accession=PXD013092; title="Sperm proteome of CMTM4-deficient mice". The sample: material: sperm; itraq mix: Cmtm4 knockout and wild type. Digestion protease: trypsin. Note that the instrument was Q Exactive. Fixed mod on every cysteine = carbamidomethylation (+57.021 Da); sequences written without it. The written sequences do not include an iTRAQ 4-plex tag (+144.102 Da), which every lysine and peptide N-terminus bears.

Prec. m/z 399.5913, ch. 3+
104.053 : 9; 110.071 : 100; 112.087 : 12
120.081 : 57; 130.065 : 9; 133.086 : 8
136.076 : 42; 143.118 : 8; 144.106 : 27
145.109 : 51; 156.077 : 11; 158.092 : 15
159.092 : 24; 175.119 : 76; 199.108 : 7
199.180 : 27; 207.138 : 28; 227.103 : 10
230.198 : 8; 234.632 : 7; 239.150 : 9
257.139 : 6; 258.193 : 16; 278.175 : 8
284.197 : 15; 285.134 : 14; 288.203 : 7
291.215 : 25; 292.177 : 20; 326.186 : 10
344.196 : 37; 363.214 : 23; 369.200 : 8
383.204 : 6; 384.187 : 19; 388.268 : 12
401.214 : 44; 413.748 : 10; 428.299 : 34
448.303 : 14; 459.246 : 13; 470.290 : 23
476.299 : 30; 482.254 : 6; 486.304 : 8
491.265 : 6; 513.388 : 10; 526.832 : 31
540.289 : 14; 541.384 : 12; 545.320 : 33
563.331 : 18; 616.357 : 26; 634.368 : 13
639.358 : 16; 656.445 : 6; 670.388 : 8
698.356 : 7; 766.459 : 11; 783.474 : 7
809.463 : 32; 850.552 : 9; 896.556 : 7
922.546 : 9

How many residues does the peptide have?
Its length is 9 residues.

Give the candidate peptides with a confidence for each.
LLGLVRPER
Match confidence: confident

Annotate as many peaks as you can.
imm(R-NH3) (112.087), tag ion (145.109), y1-NH3 (158.092), y1 (175.119), a1 (230.198), b1 (258.193), internal LGL (284.197), y3-H2O (383.204), y3-NH3 (384.187), y3 (401.214), y7(2+) (413.748), b3 (428.299), y8(2+) (470.290), a4 (513.388), y4-NH3 (540.289), b4 (541.384), y5-NH3 (639.358), y7-NH3 (809.463), y8-NH3 (922.546)

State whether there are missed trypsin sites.
It has none.